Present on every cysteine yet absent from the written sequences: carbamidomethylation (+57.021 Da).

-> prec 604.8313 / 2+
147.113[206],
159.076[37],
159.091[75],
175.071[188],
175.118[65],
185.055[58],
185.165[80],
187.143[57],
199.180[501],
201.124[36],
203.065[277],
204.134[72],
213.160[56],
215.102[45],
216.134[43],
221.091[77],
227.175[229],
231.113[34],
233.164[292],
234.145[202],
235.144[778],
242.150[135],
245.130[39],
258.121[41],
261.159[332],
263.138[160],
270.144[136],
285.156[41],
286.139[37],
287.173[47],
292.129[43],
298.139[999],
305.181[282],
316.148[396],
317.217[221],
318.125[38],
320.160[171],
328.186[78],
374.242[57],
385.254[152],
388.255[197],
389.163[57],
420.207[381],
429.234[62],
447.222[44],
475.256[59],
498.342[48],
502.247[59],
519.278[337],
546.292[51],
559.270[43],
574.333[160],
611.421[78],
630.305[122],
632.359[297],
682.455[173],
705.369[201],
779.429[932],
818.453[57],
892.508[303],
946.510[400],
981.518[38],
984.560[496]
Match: VYGALMWALGK [high, 99%]
Modified residues: none
Calculated monoisotopic mass: 1207.6424 Da
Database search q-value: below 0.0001
From protein: EH domain-containing protein 2 (EHD2, Q9NZN4)
Species: Homo sapiens
Measured neutral mass: 1207.648 Da
Peaks accounted for: a2 = 235.144; y9 = 946.510; y3 = 317.217; y1 = 147.113; y6 = 705.369; y4 = 388.255; b3 = 320.160; b2 = 263.138; y5 = 574.333; int. GAL = 242.150; imm W = 159.091; y2 = 204.134; int. ALMW = 502.247; int. MWA = 389.163; y7 = 818.453; int. YGA = 292.129; b2-H2O = 245.130
Further peaks fit a co-eluting peptide: DSLIFLVDASK [z=2] - b2 = 203.065; y2 = 234.145; y3 = 305.181; b3 = 316.148; y4 = 420.207; b4 = 429.234; y5 = 519.278; y6 = 632.359; y7 = 779.429; y8 = 892.508

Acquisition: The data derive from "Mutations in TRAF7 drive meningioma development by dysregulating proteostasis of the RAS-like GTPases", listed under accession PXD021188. The sample was prepared from Homo sapiens. The study asks how loss of the E3 ubiquitin ligase TRAF7, mutated in meningioma, rewires the proteome of primary meningeal cells. These shotgun proteome runs likely compare TRAF7 knockdown (shTRAF7) with GFP control knockdown (shGFP), in triplicate. Protease: trypsin. Instrument: Q Exactive HF.